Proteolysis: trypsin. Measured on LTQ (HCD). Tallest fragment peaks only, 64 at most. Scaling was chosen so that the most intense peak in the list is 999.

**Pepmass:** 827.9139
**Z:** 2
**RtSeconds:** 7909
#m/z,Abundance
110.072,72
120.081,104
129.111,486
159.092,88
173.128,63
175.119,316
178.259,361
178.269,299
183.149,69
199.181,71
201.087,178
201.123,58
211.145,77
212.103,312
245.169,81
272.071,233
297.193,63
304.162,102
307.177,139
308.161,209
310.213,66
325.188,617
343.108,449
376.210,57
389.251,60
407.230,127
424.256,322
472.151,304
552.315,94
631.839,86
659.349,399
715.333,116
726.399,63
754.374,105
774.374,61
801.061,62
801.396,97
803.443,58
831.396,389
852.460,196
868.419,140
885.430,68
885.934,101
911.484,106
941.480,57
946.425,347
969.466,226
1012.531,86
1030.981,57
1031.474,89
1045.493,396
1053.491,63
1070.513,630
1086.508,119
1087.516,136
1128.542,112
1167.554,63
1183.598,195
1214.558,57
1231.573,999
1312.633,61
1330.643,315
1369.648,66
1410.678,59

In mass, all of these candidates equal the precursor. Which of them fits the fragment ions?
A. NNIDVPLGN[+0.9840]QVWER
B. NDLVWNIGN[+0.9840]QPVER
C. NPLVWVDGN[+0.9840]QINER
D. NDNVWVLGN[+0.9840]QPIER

Selected: C, NPLVWVDGN[+0.9840]QINER. Matched b and y fragment ions: 2 for A, 2 for B, 12 for C and 2 for D.

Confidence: 95%
Matched peaks: y10 at 1231.57; b3 at 325.19; y5 at 659.35; y9 at 1045.49; y7 at 831.40; y8 at 946.43; b4 at 424.26; y1 at 175.12; y11 at 1330.64; b2 at 212.10; b3-NH3 at 308.16; b3-H2O at 307.18; b4-NH3 at 407.23; y2 at 304.16; immonium W at 159.09; internal-PL at 211.15; internal-PL-CO at 183.15; internal-PLV at 310.21; a3 at 297.19; y11-H2O at 1312.63; y6 at 774.37